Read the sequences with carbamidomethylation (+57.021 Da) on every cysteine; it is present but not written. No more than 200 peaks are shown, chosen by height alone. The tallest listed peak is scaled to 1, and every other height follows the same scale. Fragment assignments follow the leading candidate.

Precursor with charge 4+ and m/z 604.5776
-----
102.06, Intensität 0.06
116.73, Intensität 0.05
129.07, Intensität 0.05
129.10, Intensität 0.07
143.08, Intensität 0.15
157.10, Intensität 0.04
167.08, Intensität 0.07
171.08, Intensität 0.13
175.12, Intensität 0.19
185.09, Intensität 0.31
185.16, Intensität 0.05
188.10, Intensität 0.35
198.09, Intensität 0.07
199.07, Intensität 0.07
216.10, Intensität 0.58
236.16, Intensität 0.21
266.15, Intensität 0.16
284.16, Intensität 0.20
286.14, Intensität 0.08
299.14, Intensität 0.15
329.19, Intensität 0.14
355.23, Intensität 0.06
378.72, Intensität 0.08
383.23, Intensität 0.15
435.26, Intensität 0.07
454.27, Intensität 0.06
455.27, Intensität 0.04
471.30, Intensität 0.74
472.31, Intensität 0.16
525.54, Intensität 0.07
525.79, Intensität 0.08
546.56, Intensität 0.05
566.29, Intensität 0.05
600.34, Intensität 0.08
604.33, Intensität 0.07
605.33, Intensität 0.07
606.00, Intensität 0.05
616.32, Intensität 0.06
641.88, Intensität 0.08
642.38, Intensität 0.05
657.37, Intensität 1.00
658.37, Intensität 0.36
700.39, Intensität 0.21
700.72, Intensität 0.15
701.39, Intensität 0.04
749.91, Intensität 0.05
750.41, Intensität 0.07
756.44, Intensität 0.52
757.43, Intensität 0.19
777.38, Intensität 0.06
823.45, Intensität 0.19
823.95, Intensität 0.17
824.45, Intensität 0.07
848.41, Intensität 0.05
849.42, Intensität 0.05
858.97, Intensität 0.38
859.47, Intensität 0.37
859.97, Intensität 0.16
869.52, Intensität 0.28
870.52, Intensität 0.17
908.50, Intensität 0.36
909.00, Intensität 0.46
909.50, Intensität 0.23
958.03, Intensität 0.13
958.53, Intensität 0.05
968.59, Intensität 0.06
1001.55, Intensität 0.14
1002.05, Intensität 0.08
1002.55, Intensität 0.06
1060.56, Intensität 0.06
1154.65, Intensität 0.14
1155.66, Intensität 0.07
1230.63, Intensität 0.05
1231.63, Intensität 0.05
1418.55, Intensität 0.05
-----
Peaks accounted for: y1 175.12 | y4 471.30 | y4^2 236.16 | y5 600.34 | y6 657.37 | y6^2 329.19 | y7 756.44 | y7^2 378.72 | y8 869.52 | y8^2 435.26 | y9 968.59 | y11 1154.65 | y12^2 641.88 | y14^2 749.91 | y15^2 823.45 | y16^2 858.97 | y17^2 908.50 | y18^2 958.03 | y19^2 1001.55 | y20^3 700.39 | y20^4 525.54 | b2 216.10 | b2-H2O 198.09 | b2-NH3 199.07 | b3-H2O 299.14 | a2 188.10 | VG-CO internal 129.10 | VG internal 157.10 | PS-H2O internal 167.08 | PS internal 185.09 | PSV-H2O internal 266.15 | PSV internal 284.16 | TPS internal 286.14 | PSVV internal 383.23 | PSVVA internal 454.27 | immonium E 102.06 | y4 isotope 472.31 | y20^4 isotope 525.79 | y12^2 isotope 642.38 | y6 isotope 658.37 | y20^3 isotope 700.72 | y14^2 isotope 750.41 | y7 isotope 757.43 | y15^2 isotope 823.95 | y15^2 2nd isotope 824.45 | y16^2 isotope 859.47 | y16^2 2nd isotope 859.97 | y8 isotope 870.52 | y17^2 isotope 909.00 | y17^2 2nd isotope 909.50 | y18^2 isotope 958.53 | y19^2 isotope 1002.05 | y19^2 2nd isotope 1002.55 | y11 isotope 1155.66
Leading candidate: NTTPSVVAFTDKGEVLVGEPAKR
Confidence: 99%
Modified residues: none
Elemental formula: C106H175N29O35
Theoretical neutral mass: 2414.2805 Da
Precursor error: +0.3 ppm
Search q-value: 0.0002
Order taken from the database: N1-T2, T10-D11, G13-E14, P20-K22

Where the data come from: In terms of species, the sample is from Nautilia sp. PV-1. Sample details: strain: PV-1; material: cells; genome: NZ_CP026530. Peptides were produced with trypsin as the protease. For these measurements the instrument was Q Exactive HF.